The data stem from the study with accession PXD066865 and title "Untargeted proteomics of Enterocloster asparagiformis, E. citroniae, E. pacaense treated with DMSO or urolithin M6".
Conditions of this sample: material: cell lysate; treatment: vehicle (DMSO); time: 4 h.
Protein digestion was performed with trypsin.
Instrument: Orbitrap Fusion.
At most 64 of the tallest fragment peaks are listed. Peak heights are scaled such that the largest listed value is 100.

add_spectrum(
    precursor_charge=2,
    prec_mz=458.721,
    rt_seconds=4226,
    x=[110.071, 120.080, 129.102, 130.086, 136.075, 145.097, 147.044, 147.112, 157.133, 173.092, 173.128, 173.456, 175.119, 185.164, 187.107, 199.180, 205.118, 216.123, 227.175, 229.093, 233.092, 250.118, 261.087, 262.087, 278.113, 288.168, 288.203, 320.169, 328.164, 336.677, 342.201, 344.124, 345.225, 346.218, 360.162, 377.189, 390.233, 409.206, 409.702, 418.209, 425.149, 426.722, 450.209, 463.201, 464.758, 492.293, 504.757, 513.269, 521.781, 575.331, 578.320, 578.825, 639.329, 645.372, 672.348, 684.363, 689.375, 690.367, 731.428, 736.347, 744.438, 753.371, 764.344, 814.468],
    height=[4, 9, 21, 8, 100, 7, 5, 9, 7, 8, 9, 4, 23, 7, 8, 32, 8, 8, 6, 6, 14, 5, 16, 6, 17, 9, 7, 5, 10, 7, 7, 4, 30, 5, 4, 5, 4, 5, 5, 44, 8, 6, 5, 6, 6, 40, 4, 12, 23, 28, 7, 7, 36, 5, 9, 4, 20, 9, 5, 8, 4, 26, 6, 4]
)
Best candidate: YNM[Oxidation]FGLR, 99%
Molecular formula: C41H61N11O11S
Cleavages seen: 6 of 6
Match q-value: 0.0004
Species: Enterocloster citroniae
Order not shown by the fragments: none
Ions assigned: 120.080 Imm-F | 136.075 Imm-Y | 175.119 y1 | 250.118 a2 | 261.087 b2-NH3 | 262.087 internal-NM[Oxidation] | 278.113 b2 | 288.168 y5-CH4SO++ | 288.203 y2 | 320.169 y5++ | 345.225 y3 | 377.189 y6++ | 425.149 b3 | 426.722 precursor-CH4SO++ | 450.209 precursor-NH3++ | 492.293 y4 | 575.331 y5-CH4SO | 639.329 y5 | 689.375 y6-CH4SO | 736.347 y6-NH3 | 753.371 y6